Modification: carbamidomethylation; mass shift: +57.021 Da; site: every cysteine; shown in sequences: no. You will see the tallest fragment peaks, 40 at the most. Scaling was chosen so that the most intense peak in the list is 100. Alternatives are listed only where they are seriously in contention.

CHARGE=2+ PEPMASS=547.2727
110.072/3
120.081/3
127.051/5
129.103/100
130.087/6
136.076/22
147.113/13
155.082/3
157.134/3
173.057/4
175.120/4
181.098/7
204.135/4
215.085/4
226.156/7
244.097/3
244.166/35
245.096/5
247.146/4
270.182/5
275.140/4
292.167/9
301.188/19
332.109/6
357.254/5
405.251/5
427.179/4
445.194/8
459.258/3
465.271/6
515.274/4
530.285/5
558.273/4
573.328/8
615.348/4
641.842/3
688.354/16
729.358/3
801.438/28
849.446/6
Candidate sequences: {"M[Oxidation]PSFGVSAPGK": "secure, 99%"}
PTMs: oxidation on M1; Elemental formula: C48H76N12O15S; Calculated mass: 1092.5274 Da; Precursor mass error: +3.2 ppm; Intensity explained: 45%; Bonds covered: 6 of 10; Source protein: Protein AHNAK2 (AHNAK2, Q8IVF2); Taxon: Homo sapiens; Observed mass: 1092.531 Da; Order taken from the database: M1-P2, S3-F4, G5-V6, S7-A8
Peak labels:
| m/z | ion |
|---|---|
| 120.081 | immonium F |
| 129.103 | y1-H2O |
| 130.087 | y1-NH3 |
| 147.113 | y1 |
| 181.098 | b2-CH4SO |
| 204.135 | y2 |
| 245.096 | b2 |
| 301.188 | y3 |
| 459.258 | y5 |
| 515.274 | prec-CH4SO++ |
| 615.348 | y7 |
| 729.358 | b8-CH4SO |
| 849.446 | y9 |

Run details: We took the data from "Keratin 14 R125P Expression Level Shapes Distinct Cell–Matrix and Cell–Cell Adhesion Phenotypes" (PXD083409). Source species: Homo sapiens. Recorded for this sample: material: integrin adhesion complexes from keratinocytes; time: 72 h culture; extract: DTBP-crosslinked integrin adhesion complex isolation, in-gel trypsin digestion. Digestion enzyme: trypsin. Instrument: Q Exactive HF.